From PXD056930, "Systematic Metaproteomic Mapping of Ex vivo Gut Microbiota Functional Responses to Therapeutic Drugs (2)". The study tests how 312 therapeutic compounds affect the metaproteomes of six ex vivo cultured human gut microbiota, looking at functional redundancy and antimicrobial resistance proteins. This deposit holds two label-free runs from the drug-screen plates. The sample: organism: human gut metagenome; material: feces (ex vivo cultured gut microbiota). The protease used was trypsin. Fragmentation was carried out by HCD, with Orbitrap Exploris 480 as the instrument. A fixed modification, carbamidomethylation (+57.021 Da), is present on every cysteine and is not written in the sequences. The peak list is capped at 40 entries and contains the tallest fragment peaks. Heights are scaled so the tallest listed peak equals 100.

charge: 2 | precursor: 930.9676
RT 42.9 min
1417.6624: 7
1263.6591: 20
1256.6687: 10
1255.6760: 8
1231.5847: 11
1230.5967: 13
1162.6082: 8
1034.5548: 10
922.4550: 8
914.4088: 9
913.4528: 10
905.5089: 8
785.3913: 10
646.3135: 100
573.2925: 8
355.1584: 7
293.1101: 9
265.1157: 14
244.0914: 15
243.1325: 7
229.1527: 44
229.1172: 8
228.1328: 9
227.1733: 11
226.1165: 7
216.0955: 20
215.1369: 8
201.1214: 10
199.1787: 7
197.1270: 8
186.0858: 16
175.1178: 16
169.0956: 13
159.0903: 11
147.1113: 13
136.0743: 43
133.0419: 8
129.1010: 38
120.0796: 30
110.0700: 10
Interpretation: EYASFTQEQVDKIFR
Estimated confidence: 0.90
Formula: C84H125N21O27
Theoretical neutral mass: 1859.9054 Da
Precursor error: +8.2 ppm
Backbone bonds with an ion: 6 of 14
Order taken from the database: E1-Y2, A3-F5, Q9-F14
Peak identities: 175.1178 y1; 905.5089 y7; 1034.5548 y8; 1162.6082 y9; 1263.6591 y10; 293.1101 b2; 573.2925 y9-NH3++; 265.1157 a2; 120.0796 imm F; 136.0743 imm Y